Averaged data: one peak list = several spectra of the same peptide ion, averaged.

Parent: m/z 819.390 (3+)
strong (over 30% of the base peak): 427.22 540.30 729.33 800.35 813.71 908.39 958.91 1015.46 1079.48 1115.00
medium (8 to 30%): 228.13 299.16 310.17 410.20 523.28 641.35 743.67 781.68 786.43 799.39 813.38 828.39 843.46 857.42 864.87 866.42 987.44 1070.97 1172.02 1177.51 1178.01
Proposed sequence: INAQLTSEPHYSQGMLNFDYK, secure, 99%
Formula: C109H162N28O35S
Intensity explained: 84%
Peak assignments: 310.17 (y2+); 799.39 (y6+); 987.44 (y8+); 800.35 (y13++); 864.87 (y14++); 908.39 (y15++); 958.91 (y16++); 1015.46 (y17++); 1079.48 (y18++); 1115.00 (y19++); 743.67 (y19+++); 1172.02 (y20++); 781.68 (y20+++); 228.13 (b2+); 299.16 (b3+); 427.22 (b4+); 540.30 (b5+); 641.35 (b6+); 857.42 (b8+); 1070.97 (y18-NH3++); 410.20 (b4-NH3+); 523.28 (b5-NH3+); 813.38 (precursor-H2O+++); 813.71 (precursor-NH3+++)

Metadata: The sample originates from Zea mays. Tandem mass spectra were obtained by CID.